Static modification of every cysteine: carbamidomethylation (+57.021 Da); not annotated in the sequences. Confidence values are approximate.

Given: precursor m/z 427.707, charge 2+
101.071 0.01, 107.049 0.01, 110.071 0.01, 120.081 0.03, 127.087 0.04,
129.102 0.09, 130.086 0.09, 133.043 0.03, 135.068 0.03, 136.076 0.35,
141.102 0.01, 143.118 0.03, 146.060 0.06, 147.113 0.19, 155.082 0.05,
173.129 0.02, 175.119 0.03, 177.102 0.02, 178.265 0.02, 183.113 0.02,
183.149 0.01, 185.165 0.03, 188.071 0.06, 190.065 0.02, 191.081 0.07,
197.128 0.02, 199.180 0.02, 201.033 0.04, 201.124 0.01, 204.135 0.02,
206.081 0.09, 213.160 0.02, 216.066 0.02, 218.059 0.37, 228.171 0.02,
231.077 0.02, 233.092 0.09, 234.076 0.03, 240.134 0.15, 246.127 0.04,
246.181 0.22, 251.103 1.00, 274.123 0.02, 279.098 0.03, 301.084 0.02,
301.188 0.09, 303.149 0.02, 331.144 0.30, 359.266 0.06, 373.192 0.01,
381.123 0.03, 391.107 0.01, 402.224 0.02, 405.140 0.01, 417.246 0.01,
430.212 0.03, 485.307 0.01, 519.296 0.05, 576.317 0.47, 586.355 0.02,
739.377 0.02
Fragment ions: 147.113 y1 | 246.181 y2 | 359.266 y3 | 519.296 y4 | 576.317 y5 | 739.377 y6 | 279.098 b2 | 129.102 y1-H2O | 130.086 y1-NH3 | 228.171 y2-H2O | 251.103 a2 | 185.165 internal IV-CO | 190.065 internal GC-CO | 213.160 internal IV | 218.059 internal GC | 246.127 internal CI-CO | 274.123 internal CI | 331.144 internal GCI | 373.192 internal CIV | 381.123 internal YGC | 430.212 internal GCIV | 133.043 imm C(cam) | 136.076 imm Y
Suggested sequence: DYGCIVK [0.99]
Modifications: only the fixed ones; Formula: C37H59N9O12S; Calculated mass: 853.4004 Da; Share of listed intensity explained: 73%; Protein match: Protein RRP5 homolog (Pdcd11, Q6NS46); Location: 554-560; Neutral mass: 853.399 Da

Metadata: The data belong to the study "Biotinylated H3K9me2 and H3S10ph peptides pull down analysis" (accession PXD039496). Species: Mus musculus. Mouse spermatogonial stem cells were differentiated in vitro for 48 h by co-culture with testicular somatic cells, and lysates were used for pull-down with biotinylated histone H3 peptides. Unmodified H3, H3K9me2 and H3S10ph peptide baits (three replicates each) were compared to identify modification-specific binding proteins. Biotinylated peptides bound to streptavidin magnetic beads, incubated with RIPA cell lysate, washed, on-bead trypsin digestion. Sample conditions: strain: EGFP-SSC cell line; material: spermatogonial stem cell lysate; treatment: H3K9me2 peptide bait; time: 48 h differentiation co-culture; extract: biotin-streptavidin peptide pull-down, on-bead digest. Peptides were generated by digestion with trypsin. The mass spectrometer was Orbitrap Fusion Lumos. The software merged each recognised isotope cluster into one peak at charge 1.